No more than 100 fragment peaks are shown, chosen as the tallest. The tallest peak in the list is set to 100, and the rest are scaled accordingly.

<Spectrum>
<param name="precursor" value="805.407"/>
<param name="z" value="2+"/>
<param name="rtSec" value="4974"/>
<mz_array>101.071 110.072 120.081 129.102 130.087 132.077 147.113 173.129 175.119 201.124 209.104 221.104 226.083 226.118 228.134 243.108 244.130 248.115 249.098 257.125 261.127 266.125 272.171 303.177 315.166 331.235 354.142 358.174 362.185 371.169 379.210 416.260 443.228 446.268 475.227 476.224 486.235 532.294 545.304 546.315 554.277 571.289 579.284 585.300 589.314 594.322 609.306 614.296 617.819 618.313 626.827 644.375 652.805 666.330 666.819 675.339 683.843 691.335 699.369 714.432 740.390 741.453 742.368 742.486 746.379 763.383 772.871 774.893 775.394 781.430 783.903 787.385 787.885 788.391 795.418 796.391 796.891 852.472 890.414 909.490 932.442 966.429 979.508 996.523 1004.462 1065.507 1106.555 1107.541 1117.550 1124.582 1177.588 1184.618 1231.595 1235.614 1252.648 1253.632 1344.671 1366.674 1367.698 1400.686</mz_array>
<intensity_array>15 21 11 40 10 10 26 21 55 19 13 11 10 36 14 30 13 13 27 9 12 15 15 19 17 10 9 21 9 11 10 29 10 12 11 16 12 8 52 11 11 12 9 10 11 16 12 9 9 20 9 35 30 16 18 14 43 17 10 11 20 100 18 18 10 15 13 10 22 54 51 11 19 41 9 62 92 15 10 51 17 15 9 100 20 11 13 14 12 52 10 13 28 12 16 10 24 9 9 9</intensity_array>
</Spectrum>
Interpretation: [Carbamyl]-SINQQSGAHVELQR
Match confidence: 0.99
Modifications: carbamylation on the N-terminus | Theoretical neutral mass: 1608.7968 Da | Backbone bonds with an ion: 13 of 13 | Protein match: Far upstream element-binding protein 3 (FUBP3, Q96I24) | Organism: Homo sapiens | Measured neutral mass: 1608.799 Da | Residues the ladder does not order: none
Fragment ions: y1 175.119, y2 303.177, y3 416.260, y4 545.304, y5 644.375, y6 781.430, y7 852.472, y8 909.490, y9 996.523, y10 1124.582, y11 1252.648, y11^2+ 626.827, y12 1366.674, y12^2+ 683.843, y13^2+ 740.390, b2 244.130, b3 358.174, b4 486.235, b5 614.296, b9 966.429, b10 1065.507, y9-NH3 979.508, y10-H2O 1106.555, y10-NH3 1107.541, y10-NH3^2+ 554.277, y11-NH3 1235.614, y11-H2O^2+ 617.819, y11-NH3^2+ 618.313, y12-NH3^2+ 675.339, b2-H2O 226.118, prec-H2O^2+ 796.391, prec-NH3^2+ 796.891, AH internal 209.104, IN internal 228.134, NQ internal 243.108, QQ internal 257.125, GAH internal 266.125, NQQ internal 371.169, Q immonium 101.071, H immonium 110.072

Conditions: The analysed material came from Homo sapiens. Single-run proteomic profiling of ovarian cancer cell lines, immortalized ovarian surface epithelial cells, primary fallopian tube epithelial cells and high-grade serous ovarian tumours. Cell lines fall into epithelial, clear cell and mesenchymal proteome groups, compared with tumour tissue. Experimental condition: material: cell line; strain: SNU119. The proteins underwent trypsin digestion. MS/MS fragmentation: HCD.